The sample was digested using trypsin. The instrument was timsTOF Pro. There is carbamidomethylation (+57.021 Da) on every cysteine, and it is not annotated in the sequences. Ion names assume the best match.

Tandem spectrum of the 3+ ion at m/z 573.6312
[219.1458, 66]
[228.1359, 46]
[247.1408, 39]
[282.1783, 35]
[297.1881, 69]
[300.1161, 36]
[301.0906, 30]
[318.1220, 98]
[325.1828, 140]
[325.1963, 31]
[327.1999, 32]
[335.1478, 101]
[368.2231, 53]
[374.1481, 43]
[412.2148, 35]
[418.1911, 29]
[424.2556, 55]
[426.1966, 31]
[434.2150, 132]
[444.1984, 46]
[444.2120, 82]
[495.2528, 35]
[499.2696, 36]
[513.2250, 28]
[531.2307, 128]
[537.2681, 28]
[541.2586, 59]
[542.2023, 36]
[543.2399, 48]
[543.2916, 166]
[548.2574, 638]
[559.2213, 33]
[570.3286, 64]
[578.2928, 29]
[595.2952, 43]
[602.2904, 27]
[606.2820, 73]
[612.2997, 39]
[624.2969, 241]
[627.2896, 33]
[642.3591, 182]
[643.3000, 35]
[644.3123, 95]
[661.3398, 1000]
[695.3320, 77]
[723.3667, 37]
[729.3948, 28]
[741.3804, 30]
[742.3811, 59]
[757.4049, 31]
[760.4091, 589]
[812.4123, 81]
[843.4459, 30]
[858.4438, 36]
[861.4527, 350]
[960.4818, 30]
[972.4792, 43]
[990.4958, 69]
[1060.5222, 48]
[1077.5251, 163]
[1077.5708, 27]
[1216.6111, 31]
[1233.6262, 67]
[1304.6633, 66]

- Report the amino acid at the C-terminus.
  Arginine, written R.

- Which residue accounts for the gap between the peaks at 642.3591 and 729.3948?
  For a gap of 87.0357, the match is serine (S), with residue mass 87.0320.

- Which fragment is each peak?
  335.15: y2 +CR
434.22: y3 +V
548.26: y4 +N
661.34: y5 +L
760.41: y6 +V
861.45: y7 +T
990.50: y8 +E
1077.53: y9 +S
1233.63: y11 +GV
1304.66: y12 +A
247.14: b2 +VF
543.29: b6
642.36: b7 +V
729.39: b8 +S
858.44: b9 +E
318.12: y2-NH3
531.23: y4-NH3
644.31: y5-NH3
843.45: y7-H2O
972.48: y8-H2O
1060.52: y9-NH3
1216.61: y11-NH3
219.15: a2
325.18: internal-PAGV
327.20: internal-VLN
374.15: internal-NVC
412.21: internal-PAGVS
541.26: internal-PAGVSE

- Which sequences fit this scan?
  {"VFAPAGVSETVLNVCR": "firm"}